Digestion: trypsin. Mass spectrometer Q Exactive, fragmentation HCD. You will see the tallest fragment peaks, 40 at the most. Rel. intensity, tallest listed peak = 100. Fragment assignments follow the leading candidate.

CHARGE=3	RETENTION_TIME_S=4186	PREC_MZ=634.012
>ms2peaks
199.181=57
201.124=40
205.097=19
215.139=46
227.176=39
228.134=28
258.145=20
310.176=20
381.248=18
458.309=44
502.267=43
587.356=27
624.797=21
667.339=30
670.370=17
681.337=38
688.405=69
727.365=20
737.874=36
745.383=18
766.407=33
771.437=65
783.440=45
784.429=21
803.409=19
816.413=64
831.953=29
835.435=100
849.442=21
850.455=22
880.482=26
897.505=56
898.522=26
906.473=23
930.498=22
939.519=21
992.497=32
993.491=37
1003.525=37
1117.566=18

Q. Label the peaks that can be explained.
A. 458.31 -> y4, 587.36 -> y5, 688.41 -> y6, 835.44 -> y7, 906.47 -> y8, 1003.53 -> y9, 502.27 -> y9++, 1117.57 -> y10, 227.18 -> b2, 897.51 -> b8, 771.44 -> y7-CH4SO, 880.48 -> b8-NH3, 199.18 -> a2

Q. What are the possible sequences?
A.
1) LLLNLSENPAM[Oxidation]TEGLLR | very high, 99%

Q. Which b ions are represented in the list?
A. b2 and b8.